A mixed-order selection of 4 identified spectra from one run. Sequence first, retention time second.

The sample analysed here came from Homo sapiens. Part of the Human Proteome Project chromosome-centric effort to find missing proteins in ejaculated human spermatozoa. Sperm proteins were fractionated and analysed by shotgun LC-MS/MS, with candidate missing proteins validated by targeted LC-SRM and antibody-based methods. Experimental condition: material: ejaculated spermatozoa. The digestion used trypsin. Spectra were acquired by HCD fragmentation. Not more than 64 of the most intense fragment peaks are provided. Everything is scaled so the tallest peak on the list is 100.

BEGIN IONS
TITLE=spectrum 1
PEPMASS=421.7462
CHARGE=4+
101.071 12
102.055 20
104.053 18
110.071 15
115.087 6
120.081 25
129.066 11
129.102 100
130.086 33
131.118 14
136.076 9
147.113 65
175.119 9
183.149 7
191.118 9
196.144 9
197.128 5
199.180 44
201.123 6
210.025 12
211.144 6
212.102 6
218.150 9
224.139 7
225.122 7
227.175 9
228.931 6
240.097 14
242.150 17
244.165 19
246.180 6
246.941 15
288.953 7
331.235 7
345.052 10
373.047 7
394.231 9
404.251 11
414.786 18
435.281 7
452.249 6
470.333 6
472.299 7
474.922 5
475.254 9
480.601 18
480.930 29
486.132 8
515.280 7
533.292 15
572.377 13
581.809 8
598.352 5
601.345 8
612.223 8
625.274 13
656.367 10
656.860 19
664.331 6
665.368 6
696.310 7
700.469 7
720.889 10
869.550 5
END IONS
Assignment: LLQQEEDKKIQLAK (0.99)
What each peak is: y1+ (147.11) | y2+ (218.15) | y3+ (331.24) | y5+ (572.38) | y6+ (700.47) | y7++ (414.79) | y8++ (472.30) | y10++ (601.35) | y11++ (665.37) | b2+ (227.18) | y1-H2O+ (129.10) | y1-NH3+ (130.09) | y2-NH3+ (201.12) | y11-H2O++ (656.37) | y11-NH3++ (656.86) | y12-NH3++ (720.89) | a2+ (199.18) | imm(Q) (101.07) | imm(E) (102.06)
Retention time: 28.2 min

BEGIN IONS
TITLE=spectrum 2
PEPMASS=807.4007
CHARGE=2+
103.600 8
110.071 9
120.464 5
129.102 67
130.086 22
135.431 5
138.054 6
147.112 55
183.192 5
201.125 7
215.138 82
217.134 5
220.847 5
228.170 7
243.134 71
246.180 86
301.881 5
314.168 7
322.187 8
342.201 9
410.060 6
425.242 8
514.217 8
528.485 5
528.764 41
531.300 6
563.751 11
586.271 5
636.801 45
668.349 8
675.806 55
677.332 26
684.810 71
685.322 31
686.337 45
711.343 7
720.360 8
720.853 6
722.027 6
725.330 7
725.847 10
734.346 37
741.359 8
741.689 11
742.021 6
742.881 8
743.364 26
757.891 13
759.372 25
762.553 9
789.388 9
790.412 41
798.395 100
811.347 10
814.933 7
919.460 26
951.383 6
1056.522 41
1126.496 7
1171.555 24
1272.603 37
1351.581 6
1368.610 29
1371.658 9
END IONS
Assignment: EIVTDHELRC(cam)DVK (0.99)
What each peak is: y1+ (147.11) | y2+ (246.18) | y5+ (677.33) | y6+ (790.41) | y7+ (919.46) | y8+ (1056.52) | y8++ (528.76) | y9+ (1171.56) | y9++ (586.27) | y10+ (1272.60) | y10++ (636.80) | y11+ (1371.66) | y11++ (686.34) | y12++ (742.88) | b2+ (243.13) | b3+ (342.20) | b11+ (1368.61) | b11++ (684.81) | b12++ (734.35) | y1-H2O+ (129.10) | y1-NH3+ (130.09) | y2-H2O+ (228.17) | b4-H2O+ (425.24) | b11-NH3+ (1351.58) | b11-H2O++ (675.81) | b12-H2O++ (725.33) | b12-NH3++ (725.85) | a2+ (215.14) | precursor-H2O++ (798.40) | VT internal (201.13) | imm(H) (110.07)
Retention time: 25.9 min

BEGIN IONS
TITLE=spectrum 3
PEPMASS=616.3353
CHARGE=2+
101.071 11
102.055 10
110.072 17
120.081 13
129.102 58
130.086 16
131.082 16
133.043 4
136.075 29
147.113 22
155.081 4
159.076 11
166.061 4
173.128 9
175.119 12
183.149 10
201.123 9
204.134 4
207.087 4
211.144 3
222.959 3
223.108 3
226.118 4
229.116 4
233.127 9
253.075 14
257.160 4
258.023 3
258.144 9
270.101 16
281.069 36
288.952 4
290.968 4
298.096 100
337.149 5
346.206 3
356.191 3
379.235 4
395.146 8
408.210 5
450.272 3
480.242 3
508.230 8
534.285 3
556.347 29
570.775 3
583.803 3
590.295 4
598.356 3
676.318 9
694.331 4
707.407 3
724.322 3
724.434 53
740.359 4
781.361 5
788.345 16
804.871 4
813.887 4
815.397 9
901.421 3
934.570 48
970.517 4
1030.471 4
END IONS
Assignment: C(cam)HPIPAPLAQK (0.99)
What each peak is: y1+ (147.11) | y3+ (346.21) | y5+ (556.35) | y7+ (724.43) | y9+ (934.57) | b2+ (298.10) | b3+ (395.15) | b4+ (508.23) | b6+ (676.32) | y1-H2O+ (129.10) | y1-NH3+ (130.09) | y2-H2O+ (257.16) | y2-NH3+ (258.14) | y7-NH3+ (707.41) | b10-H2O++ (534.29) | a1+ (133.04) | a2+ (270.10) | PI-CO internal (183.15) | PI internal (211.14) | PIPA internal (379.24) | PAPLA internal (450.27) | imm(Q) (101.07) | imm(H) (110.07)
Retention time: 27.4 min

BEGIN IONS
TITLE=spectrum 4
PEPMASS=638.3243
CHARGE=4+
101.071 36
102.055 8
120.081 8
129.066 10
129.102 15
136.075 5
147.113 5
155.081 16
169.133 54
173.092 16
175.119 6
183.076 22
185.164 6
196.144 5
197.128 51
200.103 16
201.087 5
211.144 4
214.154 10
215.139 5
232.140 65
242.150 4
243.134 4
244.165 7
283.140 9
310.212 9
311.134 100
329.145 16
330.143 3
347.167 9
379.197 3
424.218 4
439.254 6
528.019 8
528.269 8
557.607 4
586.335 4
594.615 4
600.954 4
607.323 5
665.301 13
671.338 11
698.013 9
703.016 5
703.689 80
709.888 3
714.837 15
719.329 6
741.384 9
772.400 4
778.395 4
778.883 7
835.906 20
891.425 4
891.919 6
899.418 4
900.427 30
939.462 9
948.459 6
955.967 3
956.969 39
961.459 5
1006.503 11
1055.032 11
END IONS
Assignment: EAQLPVIENKVC(cam)NRYEFLN(deam)GR (0.99)
What each peak is: y1+ (175.12) | y2+ (232.14) | y3+ (347.17) | y5+ (607.32) | y7+ (899.42) | y8++ (528.27) | y10++ (665.30) | y11++ (714.84) | y12++ (778.88) | y13++ (835.91) | y13+++ (557.61) | y14++ (900.43) | y15++ (956.97) | y16++ (1006.50) | y16+++ (671.34) | y17++ (1055.03) | y17+++ (703.69) | y18+++ (741.38) | b2+ (201.09) | b3+ (329.15) | y3-NH3+ (330.14) | y6-NH3+ (719.33) | y14-H2O++ (891.43) | y14-NH3++ (891.92) | y15-NH3++ (948.46) | b2-H2O+ (183.08) | b3-H2O+ (311.13) | b4-H2O+ (424.22) | a1+ (102.06) | a2+ (173.09) | PV-CO internal (169.13) | PV internal (197.13) | AQ internal (200.10) | LP internal (211.14) | QL-CO internal (214.15) | IE-CO internal (215.14) | QL internal (242.15) | IE internal (243.13) | LPV internal (310.21) | PVIE internal (439.25) | imm(Q) (101.07) | imm(F) (120.08) | imm(Y) (136.08)
Retention time: 58.6 min